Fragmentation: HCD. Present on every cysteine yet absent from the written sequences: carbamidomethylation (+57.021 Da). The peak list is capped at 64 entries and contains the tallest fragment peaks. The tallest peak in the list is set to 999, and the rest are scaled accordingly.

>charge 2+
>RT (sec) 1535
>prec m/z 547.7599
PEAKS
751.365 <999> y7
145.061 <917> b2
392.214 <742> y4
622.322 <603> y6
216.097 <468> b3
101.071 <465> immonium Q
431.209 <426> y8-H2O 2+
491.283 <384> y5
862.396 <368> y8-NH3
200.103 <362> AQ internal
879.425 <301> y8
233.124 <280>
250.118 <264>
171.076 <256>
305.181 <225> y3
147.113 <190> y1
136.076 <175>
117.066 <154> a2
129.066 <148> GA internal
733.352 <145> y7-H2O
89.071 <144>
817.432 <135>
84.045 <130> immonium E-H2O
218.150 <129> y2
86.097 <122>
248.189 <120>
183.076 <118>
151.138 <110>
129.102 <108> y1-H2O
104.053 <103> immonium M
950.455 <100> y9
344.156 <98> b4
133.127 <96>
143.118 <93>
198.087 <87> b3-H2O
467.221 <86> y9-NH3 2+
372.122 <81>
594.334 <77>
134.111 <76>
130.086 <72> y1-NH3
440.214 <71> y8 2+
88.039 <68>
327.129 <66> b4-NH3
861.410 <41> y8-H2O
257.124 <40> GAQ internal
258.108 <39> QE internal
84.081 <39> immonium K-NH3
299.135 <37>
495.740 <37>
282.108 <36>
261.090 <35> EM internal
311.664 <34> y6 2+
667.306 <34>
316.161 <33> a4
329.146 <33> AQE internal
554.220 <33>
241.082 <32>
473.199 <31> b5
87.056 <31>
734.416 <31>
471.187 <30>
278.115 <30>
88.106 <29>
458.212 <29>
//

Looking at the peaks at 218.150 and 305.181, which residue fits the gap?
The step is 87.031; serine (S) has residue mass 87.032 and matches it.

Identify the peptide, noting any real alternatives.
SGAQEMVSSAK
Posterior probability: 99%
Could also be: nothing close

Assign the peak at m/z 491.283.
Ion: y5. m/z: 491.283. Corresponds to the last 5 residues (VSSAK), charge 1+.

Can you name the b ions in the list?
b2, b3, b4 and b5.

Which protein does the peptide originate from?
Perilipin-3 (PLIN3, O60664), residues 130 to 140.

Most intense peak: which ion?
Assignment for m/z 751.365: y7, i.e. the last 7 residues (EMVSSAK), charge 1+.